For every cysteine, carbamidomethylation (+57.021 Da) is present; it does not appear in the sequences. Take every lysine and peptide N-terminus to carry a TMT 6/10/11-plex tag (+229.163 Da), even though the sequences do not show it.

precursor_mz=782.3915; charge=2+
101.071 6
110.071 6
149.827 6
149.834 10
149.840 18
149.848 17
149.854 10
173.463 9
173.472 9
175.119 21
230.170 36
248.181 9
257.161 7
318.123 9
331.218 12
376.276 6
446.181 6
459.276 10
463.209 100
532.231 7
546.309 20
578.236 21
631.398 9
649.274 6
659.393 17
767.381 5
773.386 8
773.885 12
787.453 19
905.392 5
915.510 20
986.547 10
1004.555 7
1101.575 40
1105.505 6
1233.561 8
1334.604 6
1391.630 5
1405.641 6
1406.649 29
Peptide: TQSIQQAN(+0.98)QCR 99%
Calculated monoisotopic mass: 1562.7674 Da; Precursor error: +0.7 ppm; Source protein: CBM1 domain-containing protein (CTHT_0021880, G0S3N4); Position in protein: 309-319
Identified fragments: 175.119 y1 | 463.209 y3 | 578.236 y4 | 649.274 y5 | 905.392 y7 | 1105.505 y9 | 1233.561 y10 | 331.218 b1 | 459.276 b2 | 546.309 b3 | 659.393 b4 | 787.453 b5 | 915.510 b6 | 986.547 b7 | 1101.575 b8 | 318.123 y2-NH3 | 446.181 y3-NH3 | 631.398 a4 | 773.386 precursor-H2O++ | 773.885 precursor-NH3++ | 101.071 immonium Q | 230.170 cleaved tag

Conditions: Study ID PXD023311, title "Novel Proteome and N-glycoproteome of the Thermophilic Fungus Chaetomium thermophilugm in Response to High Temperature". This one is from Thermochaetoides thermophila. Conditions of this sample: strain: CGMCC 3.17990; material: mycelium; medium: CCM medium; time: 3 days growth; temperature: 30, 50 and 55 °C mixed in one TMT set; fraction: 4. Cleavage enzyme: trypsin. Setup: Q Exactive Plus, HCD.